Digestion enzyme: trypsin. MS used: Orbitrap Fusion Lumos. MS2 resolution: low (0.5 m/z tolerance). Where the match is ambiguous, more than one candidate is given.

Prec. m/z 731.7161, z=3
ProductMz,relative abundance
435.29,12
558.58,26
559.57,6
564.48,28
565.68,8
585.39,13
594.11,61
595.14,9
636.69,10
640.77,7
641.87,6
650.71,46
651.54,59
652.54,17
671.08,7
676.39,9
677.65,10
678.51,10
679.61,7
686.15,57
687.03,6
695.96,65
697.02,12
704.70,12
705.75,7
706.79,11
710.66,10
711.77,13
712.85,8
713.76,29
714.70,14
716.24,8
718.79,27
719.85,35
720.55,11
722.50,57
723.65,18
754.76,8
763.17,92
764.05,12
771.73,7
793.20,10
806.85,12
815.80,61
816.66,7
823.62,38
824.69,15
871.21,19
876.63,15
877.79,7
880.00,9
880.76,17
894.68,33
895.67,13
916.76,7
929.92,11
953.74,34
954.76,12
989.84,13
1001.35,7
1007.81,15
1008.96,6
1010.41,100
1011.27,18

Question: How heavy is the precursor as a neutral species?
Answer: (m/z − 1.00728) × 3 = 2192.126 Da.

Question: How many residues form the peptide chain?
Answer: Length: 21 residues.

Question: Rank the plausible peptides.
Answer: DKM[Oxidation]VQNAIAGAAIATASEFLR
Probability correct: 99%
Runners-up: nothing close

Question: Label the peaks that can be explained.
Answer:
ion	m/z
b11++	558.58
y4	564.48
y4 13C	565.68
b12++	594.11
b13++	650.71
y5	651.54
y5 13C	652.54
b14++	686.15
y14++	695.96
y6	722.50
y6 13C	723.65
b16-H2O++	763.17
b17++	815.80
y7	823.62
y7 13C	824.69
b18-H2O++	871.21
y8-H2O	876.63
y8-H2O 13C	877.79
y8	894.68
y8 13C	895.67
b8	916.76
b19++	953.74
b20-H2O++	1001.35
y9	1007.81
y9 13C	1008.96
b20++	1010.41

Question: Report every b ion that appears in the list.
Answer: b8, b11, b12, b13, b14, b17, b19 and b20.

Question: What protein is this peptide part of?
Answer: Uncharacterized protein (SELMODRAFT_141946, D8QWX3), residues 124 to 144.

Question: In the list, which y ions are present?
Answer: y4, y5, y6, y7, y8, y9 and y14.